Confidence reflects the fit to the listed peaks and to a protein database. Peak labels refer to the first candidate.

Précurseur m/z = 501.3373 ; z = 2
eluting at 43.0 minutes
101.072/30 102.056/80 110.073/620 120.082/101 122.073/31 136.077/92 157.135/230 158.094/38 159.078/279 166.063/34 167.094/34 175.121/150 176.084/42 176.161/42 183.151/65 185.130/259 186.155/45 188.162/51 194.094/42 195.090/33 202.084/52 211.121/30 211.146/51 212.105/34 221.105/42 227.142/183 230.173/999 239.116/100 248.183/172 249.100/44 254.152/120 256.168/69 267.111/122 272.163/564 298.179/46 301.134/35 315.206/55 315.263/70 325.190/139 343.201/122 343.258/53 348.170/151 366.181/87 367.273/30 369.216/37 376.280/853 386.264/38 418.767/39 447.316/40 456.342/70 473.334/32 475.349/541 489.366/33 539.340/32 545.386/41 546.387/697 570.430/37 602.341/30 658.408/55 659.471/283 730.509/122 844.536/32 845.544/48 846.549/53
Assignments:
230.173,cleaved tag
376.280,y1
546.387,y3
272.163,b3
475.349,y2
659.471,y4
159.078,b2
185.130,internal-AL
157.135,internal-AL-CO
325.190,b4-H2O
730.509,y5
343.201,b4
254.152,b3-H2O
256.168,internal-ALA
315.206,a4
First choice: SALALAVK(tmt) (99%)
Mods: a TMT 6/10/11-plex tag on K8
Theoretical neutral mass: 1000.6484 Da
Mass error: +11.6 ppm
Bond coverage: 6 of 7
Protein: Proteasome subunit alpha type-4 (Psma4, Q9R1P0)
Location: 188-195
Order not shown by the fragments: S1-A2

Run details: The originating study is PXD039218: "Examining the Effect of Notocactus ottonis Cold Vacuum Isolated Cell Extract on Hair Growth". Experimental condition: organism: Mus musculus; material: skin; treatment: vehicle (propylene glycol, ethanol, water); time: 1 week; fraction: 4. The proteins were cleaved with trypsin. Acquisition details: instrument Q Exactive, fragmentation HCD.